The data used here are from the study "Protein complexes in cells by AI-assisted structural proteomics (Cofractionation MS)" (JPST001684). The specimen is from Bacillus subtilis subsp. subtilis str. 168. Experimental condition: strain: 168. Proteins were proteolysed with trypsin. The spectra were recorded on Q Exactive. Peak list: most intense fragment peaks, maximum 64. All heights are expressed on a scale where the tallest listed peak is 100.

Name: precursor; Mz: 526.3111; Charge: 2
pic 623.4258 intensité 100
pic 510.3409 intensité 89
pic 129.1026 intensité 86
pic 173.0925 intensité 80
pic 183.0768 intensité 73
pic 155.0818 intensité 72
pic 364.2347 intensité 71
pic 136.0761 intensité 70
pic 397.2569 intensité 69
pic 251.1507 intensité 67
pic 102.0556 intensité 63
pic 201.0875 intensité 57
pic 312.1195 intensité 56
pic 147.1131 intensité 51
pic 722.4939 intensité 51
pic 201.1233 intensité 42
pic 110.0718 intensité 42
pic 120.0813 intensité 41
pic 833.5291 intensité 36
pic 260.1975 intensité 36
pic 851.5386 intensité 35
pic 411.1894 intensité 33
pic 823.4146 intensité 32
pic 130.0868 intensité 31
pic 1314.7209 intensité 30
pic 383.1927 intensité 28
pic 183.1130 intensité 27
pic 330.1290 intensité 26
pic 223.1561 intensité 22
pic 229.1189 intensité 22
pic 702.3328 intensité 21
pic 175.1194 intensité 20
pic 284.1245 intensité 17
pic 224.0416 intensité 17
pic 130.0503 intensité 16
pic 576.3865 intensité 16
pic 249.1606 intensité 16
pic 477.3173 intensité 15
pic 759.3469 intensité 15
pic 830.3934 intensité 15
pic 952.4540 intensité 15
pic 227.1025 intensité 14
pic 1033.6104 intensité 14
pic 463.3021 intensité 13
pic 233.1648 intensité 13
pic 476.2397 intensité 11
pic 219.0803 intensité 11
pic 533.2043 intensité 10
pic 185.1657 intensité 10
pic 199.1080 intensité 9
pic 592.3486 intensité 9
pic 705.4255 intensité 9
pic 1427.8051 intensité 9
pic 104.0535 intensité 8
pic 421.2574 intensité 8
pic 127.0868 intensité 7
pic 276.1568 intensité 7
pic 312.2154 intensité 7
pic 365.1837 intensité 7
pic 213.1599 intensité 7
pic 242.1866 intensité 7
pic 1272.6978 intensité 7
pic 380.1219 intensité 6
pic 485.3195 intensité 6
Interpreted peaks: y1 at 147.11, y2 at 260.20, y3 at 397.26, y4 at 510.34, y5 at 623.43, y5^2+ at 312.22, y6 at 722.49, y7 at 851.54, b2 at 201.09, b3 at 330.13, y1-H2O at 129.10, y1-NH3 at 130.09, y2-H2O at 242.19, y7-H2O at 833.53, b2-H2O at 183.08, b3-H2O at 312.12, b4-H2O at 411.19, a1 at 102.06, a2 at 173.09, internal VI-CO at 185.17, internal EV-CO at 201.12, internal VI at 213.16, internal LH-CO at 223.16, internal EV at 229.12, internal LH at 251.15, internal ILH at 364.23, internal VILH at 463.30, internal ILHI at 477.32, immonium H at 110.07
Likeliest peptide: EAEVILHIK
Certainty: 99%
Modifications: none
Chemical formula: C48H82N12O14
Theoretical neutral mass: 1050.6073 Da
Mass error: +0.3 ppm
Intensity explained: 67%
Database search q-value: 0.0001
Source protein: Cyclic pyranopterin monophosphate synthase (moaC, O05520)
Location: 94-102
Order not shown by the fragments: E1-A2